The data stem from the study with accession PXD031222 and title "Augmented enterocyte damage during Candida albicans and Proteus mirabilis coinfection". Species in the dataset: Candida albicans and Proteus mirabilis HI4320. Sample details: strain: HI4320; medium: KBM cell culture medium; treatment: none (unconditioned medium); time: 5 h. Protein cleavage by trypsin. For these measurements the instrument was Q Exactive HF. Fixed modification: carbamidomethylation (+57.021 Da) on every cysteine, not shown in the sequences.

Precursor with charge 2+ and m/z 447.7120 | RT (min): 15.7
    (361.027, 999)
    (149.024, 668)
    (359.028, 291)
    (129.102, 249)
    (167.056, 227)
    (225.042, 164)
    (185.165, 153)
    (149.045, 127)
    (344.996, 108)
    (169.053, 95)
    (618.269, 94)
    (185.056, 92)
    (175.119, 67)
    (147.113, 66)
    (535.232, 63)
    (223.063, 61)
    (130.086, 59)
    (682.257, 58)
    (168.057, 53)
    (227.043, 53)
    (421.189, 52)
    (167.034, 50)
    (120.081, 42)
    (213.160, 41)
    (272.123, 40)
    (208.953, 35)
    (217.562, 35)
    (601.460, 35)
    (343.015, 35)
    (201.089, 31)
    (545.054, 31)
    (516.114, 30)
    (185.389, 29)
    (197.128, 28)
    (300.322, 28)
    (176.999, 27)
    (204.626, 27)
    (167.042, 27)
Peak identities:
- 147.113: y(1) +K
- 421.189: y(3) +CN
- 535.232: y(4) +N
- 682.257: y(5) +M[Oxidation]
- 213.160: b(2) +LV
- 129.102: y(1)-18
- 130.086: y(1)-17
- 618.269: y(5)-64
- 185.165: a(2)
Peptide: LVM[Oxidation]NCNK
Assignment confidence: probable, 90%
Modifications: oxidation on M3 | Mass error: -0.5 ppm | Intensity explained: 19% | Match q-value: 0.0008 | Taxon: Proteus mirabilis | Precursor neutral mass: 893.409 Da